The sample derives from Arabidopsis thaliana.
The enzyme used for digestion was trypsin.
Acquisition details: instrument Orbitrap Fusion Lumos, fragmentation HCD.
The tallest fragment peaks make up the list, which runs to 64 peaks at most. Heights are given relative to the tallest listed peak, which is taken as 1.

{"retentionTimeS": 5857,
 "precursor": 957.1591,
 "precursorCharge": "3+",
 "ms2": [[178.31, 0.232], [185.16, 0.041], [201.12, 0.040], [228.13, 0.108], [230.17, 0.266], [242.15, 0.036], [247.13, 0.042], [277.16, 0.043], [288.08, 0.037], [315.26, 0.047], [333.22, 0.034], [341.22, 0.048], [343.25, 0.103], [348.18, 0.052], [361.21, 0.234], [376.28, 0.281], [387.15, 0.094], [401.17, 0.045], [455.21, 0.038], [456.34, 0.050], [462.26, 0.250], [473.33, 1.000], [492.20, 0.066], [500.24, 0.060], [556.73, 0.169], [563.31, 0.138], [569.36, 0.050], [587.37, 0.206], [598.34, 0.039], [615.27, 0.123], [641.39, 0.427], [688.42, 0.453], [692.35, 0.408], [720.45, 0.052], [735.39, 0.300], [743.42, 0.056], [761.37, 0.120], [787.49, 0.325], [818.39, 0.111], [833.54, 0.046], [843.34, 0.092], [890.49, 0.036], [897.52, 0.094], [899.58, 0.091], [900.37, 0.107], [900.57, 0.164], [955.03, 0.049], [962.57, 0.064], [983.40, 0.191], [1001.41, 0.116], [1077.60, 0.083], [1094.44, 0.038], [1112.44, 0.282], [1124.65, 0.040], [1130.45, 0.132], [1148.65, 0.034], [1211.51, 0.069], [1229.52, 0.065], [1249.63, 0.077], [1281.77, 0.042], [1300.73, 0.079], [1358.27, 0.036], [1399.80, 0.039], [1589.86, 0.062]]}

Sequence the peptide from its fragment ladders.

For the precursor at m/z 957.1591 in charge state 3+, the neutral mass is 2868.455 Da.

Beginning at water plus a proton (19.018), read the y ions from the C-terminus:
y1 376.28: +357.26 = K(+229.16)
y2 473.33: +97.05 = P
y3 587.37: +114.04 = N
y4 688.42: +101.05 = T
y5 787.49: +99.07 = V
y6 900.57: +113.08 = L/I
y 1300.73: +400.16 = unidentified residues
y 1399.80: +99.07 = V
Between the last y ion and the whole peptide (MH+): 1469.66 = unidentified residues

b series, reading in from the N-terminus, initial value a proton (1.007):
b1 361.21: +360.20 = M with the terminal +229.16
b2 462.26: +101.05 = T
b3 563.31: +101.05 = T
b4 692.35: +129.04 = E
b5 843.34: +150.99 = C(+47.98)
b6 900.37: +57.03 = G
b7 1001.41: +101.04 = T
b8 1130.45: +129.04 = E
b9 1229.52: +99.07 = V

b 1229.52 plus y 1399.80 differs from the neutral mass plus two protons by 241.15 = a gap that may be L/I + Q (this step gives no order)

The steps fix [+229.1629]-MTTEC[+47.9847]GTEV<241.15>V<400.16>LVTNPK[+229.1629], where a mass stands for residues that they leave open. Any L could be I.

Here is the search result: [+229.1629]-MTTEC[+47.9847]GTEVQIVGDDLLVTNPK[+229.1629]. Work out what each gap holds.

The gap of 241.15 is QI, calculated 241.143.
The gap of 400.16 is GDDL, calculated 400.159.
Its calculated mass is 2868.450 Da, and the precursor gives 2868.455.

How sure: highly likely
Peak assignments: y2 (473.33); y4 (688.42); b4 (692.35); y5 (787.49); b8-H2O (1112.44); y1 (376.28); whole tag (230.17); b2 (462.26); b1 (361.21); y3 (587.37); b7-H2O (983.40); y6 (900.57); b3 (563.31); b8 (1130.45); b7 (1001.41); VQ internal (228.13); b6 (900.37); VGDD internal (387.15); b5 (843.34); y10 (1300.73); b9-H2O (1211.51); b9 (1229.52); y3-H2O (569.36); VQI internal (341.22); GDDL internal (401.17); VT internal (201.12); y11 (1399.80); GDD internal (288.08); QI internal (242.15); a1 (333.22)